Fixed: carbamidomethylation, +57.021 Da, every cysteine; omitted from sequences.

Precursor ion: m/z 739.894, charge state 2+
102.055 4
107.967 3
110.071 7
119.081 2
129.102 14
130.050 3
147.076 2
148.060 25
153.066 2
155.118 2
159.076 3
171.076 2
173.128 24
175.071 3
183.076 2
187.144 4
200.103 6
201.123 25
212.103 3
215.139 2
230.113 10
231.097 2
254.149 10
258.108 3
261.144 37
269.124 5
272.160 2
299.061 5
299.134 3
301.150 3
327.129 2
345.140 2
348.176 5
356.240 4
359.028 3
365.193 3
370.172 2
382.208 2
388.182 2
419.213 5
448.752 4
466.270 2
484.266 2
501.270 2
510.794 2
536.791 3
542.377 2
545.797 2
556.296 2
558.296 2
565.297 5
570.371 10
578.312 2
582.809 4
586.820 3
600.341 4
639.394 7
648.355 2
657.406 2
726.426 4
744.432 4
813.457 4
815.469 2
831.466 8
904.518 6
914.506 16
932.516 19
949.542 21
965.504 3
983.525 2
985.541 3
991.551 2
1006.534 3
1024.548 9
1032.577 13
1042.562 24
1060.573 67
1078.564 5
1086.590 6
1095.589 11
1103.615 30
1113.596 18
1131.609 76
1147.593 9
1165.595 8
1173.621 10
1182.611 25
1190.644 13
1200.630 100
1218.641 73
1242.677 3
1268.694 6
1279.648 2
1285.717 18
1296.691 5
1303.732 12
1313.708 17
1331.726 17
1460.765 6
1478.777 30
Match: AKRTLSSSTQASIE
P(correct): 0.50
Other candidates: AKRTLSSSTQASLE (prob. 0.50)
The I/L forms fit the peaks equally well.
Precursor neutral mass: 1477.773 Da
Explained peaks for the leading candidate:
imm E 102.055
y1-H2O 130.050
internal SS-CO 147.076
y1 148.060
internal AS 159.076
internal LS-CO 173.128
internal SS 175.071
internal TL-CO 187.144
internal QA 200.103
internal LS 201.123
internal TQ-H2O 212.103
internal TL 215.139
internal TQ 230.113
internal ASI-H2O 254.149
y2 261.144
internal ASI 272.160
internal TQA 301.150
y3 348.176
b3 356.240
internal STQA 388.182
y4 419.213
a5 542.377
b5 570.371
b6-H2O 639.394
b6 657.406
b7-H2O 726.426
b7 744.432
b8-H2O 813.457
b8 831.466
a9 904.518
b9-H2O 914.506
b9 932.516
a10 1032.577
b10-H2O 1042.562
b10 1060.573
a11 1103.615
b11-H2O 1113.596
b11 1131.609
a12 1190.644
b12-H2O 1200.630
b12 1218.641
y12 1279.648
a13 1303.732
b13-H2O 1313.708
b13 1331.726
precursor 1478.777

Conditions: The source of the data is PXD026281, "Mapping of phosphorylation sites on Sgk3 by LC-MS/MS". Source species: Homo sapiens. Experimental condition: strain: HEK 293T cells (expression host); material: purified recombinant Sgk3 protein; extract: GluC digest. Cleaved with Glu-C. The mass spectrometer was Q Exactive. The peak lists were processed by MaxQuant, which moves fragments of known charge to their 1+ m/z.